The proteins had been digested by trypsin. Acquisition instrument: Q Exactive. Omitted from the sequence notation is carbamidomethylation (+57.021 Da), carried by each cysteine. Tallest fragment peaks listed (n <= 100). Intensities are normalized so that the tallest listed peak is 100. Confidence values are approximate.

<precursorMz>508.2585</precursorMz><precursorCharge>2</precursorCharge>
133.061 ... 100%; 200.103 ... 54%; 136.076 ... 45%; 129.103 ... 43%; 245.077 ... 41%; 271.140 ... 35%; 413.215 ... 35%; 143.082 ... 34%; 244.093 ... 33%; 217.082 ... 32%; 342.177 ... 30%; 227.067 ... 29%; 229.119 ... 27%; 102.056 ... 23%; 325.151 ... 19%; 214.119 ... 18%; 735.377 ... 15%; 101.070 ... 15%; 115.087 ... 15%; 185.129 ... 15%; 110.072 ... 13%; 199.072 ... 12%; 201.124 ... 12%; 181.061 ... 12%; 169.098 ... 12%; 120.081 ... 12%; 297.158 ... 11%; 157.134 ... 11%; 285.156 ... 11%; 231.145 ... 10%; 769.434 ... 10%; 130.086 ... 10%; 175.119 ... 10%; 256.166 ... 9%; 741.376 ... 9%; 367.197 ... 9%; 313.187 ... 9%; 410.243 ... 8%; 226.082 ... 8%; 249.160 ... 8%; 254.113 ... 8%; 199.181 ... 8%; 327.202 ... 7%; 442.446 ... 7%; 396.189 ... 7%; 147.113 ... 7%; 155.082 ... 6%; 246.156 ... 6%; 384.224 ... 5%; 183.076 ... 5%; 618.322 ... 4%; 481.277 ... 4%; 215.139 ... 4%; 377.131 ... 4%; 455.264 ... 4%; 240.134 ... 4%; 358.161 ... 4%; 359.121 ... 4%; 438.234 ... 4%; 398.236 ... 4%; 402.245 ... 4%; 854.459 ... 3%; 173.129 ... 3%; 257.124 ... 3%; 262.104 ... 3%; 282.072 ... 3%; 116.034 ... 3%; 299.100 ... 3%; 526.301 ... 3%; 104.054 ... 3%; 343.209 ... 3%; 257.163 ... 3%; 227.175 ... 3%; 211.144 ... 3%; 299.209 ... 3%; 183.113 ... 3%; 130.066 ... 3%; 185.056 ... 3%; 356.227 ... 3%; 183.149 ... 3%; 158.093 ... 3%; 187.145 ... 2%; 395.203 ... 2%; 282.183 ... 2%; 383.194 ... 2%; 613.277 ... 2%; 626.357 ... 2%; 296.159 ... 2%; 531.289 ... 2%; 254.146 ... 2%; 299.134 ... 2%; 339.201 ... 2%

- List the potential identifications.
  * AAAQAIIDEN (confidence 0.99)

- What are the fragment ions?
  133.061	y1
262.104	y2
377.131	y3
143.082	b2
214.119	b3
342.177	b4
413.215	b5
526.301	b6
116.034	y1-17
244.093	y2-18
245.077	y2-17
359.121	y3-18
325.151	b4-17
395.203	b5-18
396.189	b5-17
115.087	a2
271.140	int AAQ
313.187	int QAI
358.161	int IDE
384.224	int AQAI
101.070	Imm-Q
102.056	Imm-E

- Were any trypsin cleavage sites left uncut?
  Count: 0.

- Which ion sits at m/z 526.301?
  You are looking at b6 at m/z 526.301, which corresponds to the first 6 residues (AAAQAI), charge 1+.

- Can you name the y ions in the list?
  y1, y2 and y3.

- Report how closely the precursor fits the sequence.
  The deviation from the calculated m/z of 508.2564 is +4.2 ppm.